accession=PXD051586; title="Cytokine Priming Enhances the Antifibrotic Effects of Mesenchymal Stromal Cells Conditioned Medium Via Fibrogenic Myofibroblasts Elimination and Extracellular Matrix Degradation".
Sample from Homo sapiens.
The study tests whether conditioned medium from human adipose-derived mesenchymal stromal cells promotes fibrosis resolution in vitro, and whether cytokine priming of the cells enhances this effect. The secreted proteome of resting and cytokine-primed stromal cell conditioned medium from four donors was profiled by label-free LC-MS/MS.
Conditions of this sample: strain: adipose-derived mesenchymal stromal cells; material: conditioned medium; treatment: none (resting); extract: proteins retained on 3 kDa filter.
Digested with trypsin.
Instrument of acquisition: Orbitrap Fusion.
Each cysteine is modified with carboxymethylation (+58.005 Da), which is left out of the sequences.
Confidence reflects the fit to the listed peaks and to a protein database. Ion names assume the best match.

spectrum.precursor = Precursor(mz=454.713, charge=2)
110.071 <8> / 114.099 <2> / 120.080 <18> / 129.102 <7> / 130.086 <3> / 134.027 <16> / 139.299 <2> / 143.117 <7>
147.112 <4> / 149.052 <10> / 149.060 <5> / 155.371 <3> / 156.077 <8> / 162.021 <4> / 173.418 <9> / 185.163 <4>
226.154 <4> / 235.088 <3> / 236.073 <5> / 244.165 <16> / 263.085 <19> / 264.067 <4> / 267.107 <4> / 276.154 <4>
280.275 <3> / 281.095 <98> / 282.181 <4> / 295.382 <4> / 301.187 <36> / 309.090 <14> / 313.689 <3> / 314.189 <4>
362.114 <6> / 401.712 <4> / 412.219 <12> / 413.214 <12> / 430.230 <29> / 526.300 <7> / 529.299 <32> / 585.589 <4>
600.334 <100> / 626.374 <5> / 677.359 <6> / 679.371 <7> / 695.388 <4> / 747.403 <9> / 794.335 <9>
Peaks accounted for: {"147.112": "y(1) +K", "244.165": "y(2) +P", "301.187": "y(3) +G", "430.230": "y(4) +E", "529.299": "y(5) +V", "600.334": "y(6) +A", "747.403": "y(7) +F", "309.090": "b(2) +CF", "129.102": "y(1)-H2O", "130.086": "y(1)-NH3", "226.154": "y(2)-H2O", "412.219": "y(4)-H2O", "362.114": "b(3)-H2O", "134.027": "a(1)", "281.095": "a(2)", "120.080": "imm. F"}
Peptide candidates:
#1 CFAVEGPK (high, 99%)
Formula: C40H61N9O13S
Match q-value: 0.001
Source protein: Albumin (ALB, P02769)
Species: Bos taurus
Observed mass: 907.411 Da